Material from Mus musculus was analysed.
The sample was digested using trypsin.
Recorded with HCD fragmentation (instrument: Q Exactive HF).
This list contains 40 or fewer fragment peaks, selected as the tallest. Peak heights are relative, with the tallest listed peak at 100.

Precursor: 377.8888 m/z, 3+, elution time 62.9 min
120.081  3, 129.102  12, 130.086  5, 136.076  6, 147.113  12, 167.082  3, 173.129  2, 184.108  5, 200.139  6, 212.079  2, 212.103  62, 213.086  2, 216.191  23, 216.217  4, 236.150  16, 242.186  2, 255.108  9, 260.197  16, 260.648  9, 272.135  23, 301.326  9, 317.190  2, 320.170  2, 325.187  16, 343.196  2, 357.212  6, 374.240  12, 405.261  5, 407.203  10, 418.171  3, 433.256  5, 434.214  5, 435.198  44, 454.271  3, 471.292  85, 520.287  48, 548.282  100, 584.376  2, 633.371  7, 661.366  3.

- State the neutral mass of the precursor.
  Neutral mass: 1130.645 Da; formula: (m/z − 1.00728) × 3.

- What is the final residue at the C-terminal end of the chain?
  Lysine [K].

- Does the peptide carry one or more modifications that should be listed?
  No, none to report.

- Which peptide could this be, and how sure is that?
  DRYLIPNIK [0.99]

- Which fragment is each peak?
  147.11 (y1 +K); 260.20 (y2 +I); 374.24 (y3 +N); 471.29 (y4 +P); 236.15 (y4^2); 584.38 (y5 +I); 272.14 (b2 +DR); 435.20 (b3 +Y); 548.28 (b4 +L); 661.37 (b5 +I); 129.10 (y1-H2O); 130.09 (y1-NH3); 242.19 (y2-H2O); 357.21 (y3-NH3); 255.11 (b2-NH3); 418.17 (b3-NH3); 407.20 (a3); 520.29 (a4); 633.37 (a5); 184.11 (int PN-CO); 212.10 (int PN); 320.17 (int RY); 325.19 (int IPN); 433.26 (int RYL); 136.08 (imm(Y))

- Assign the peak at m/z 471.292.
  The identity of the m/z 471.292 peak is y4: the last 4 residues (PNIK), charge 1+.

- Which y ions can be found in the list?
  y1, y2, y3, y4 and y5.

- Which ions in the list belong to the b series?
  b2, b3, b4 and b5.

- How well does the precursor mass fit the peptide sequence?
  The deviation from the calculated m/z of 377.8889 is -0.2 ppm.